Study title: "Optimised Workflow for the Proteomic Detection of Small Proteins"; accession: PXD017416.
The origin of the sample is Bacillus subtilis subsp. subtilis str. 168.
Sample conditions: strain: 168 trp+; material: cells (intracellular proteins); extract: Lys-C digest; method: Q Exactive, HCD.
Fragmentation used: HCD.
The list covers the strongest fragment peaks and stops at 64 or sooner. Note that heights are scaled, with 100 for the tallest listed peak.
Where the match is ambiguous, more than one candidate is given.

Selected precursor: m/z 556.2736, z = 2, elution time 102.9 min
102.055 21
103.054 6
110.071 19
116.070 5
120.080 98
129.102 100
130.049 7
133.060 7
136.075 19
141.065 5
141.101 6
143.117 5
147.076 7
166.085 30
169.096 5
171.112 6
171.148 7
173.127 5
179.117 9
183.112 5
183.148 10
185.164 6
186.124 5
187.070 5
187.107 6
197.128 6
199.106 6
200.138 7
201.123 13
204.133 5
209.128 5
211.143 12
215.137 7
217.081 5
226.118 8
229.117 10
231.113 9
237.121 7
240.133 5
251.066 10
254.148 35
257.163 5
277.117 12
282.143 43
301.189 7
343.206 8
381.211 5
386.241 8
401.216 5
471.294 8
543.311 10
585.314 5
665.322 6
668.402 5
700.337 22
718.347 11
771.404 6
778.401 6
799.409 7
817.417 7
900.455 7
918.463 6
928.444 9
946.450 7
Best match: EGFIRDVEF - confident, 99%
Chemical formula: C51H74N12O16; Theoretical neutral mass: 1110.5346 Da; Precursor error: -1.7 ppm; Explained intensity: 33%; Bond coverage: 6 of 8; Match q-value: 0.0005; From protein: Small ribosomal subunit protein uS8 (rpsH, P12879); Organism: Bacillus subtilis; Specificity: one end was not made by the enzyme
Ion assignments:
- 102.055: a(1)+
- 120.080: imm. F
- 166.085: y(1)+
- 187.070: b(2)+
- 277.117: y(2)-H2O+
- 585.314: b(5)-H2O+
- 665.322: y(5)+
- 700.337: b(6)-H2O+
- 718.347: b(6)+
- 778.401: y(6)+
- 799.409: b(7)-H2O+
- 817.417: b(7)+
- 918.463: a(8)+
- 928.444: b(8)-H2O+
- 946.450: b(8)+